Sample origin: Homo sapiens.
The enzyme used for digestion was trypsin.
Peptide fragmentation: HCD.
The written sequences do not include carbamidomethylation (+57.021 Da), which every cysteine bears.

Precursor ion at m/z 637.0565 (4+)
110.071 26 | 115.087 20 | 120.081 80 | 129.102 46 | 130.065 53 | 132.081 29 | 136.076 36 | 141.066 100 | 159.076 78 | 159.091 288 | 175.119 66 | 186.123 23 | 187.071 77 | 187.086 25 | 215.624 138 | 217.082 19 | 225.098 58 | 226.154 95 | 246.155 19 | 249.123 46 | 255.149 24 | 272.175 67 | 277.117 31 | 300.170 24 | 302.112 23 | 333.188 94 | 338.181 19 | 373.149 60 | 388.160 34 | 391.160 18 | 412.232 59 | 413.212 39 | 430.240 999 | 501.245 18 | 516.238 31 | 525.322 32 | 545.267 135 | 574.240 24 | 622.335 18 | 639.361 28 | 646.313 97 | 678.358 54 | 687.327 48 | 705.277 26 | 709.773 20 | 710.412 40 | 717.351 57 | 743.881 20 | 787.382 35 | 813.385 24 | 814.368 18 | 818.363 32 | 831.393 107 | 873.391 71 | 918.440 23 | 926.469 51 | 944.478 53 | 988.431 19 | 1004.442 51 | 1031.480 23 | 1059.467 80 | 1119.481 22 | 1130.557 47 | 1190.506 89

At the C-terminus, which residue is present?
R, arginine.

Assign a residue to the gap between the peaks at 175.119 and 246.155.
gap=71.036; residue=alanine (A); residue mass=71.037

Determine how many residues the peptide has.
21 residues long.

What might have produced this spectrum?
1) ADWLSHYWMPKWINATDPSAR | 0.99

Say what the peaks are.
175.119	y1 +R
246.155	y2 +A
333.188	y3 +S
430.240	y4 +P
215.624	y4 2+
545.267	y5 +D
646.313	y6 +T
717.351	y7 +A
831.393	y8 +N
944.478	y9 +I
1130.557	y10 +W
678.358	y12 2+ +PK
743.881	y13 2+ +M
918.440	y15 2+ +YW
687.327	y17 3+ +SH
187.071	b2 +AD
373.149	b3 +W
873.391	b7
1059.467	b8 +W
1190.506	b9 +M
412.232	y4-H2O
413.212	y4-NH3
813.385	y8-H2O
814.368	y8-NH3
926.469	y9-H2O
159.076	a2
217.082	int(TD)
225.098	int(SH)
226.154	int(PK)
272.175	int(WL-CO)
300.170	int(WL)
302.112	int(DW)
338.181	int(LSH)
388.160	int(SHY)
501.245	int(LSHY)
574.240	int(SHYW)
639.361	int(PKWIN)
110.071	immonium H
136.076	immonium Y
159.091	immonium W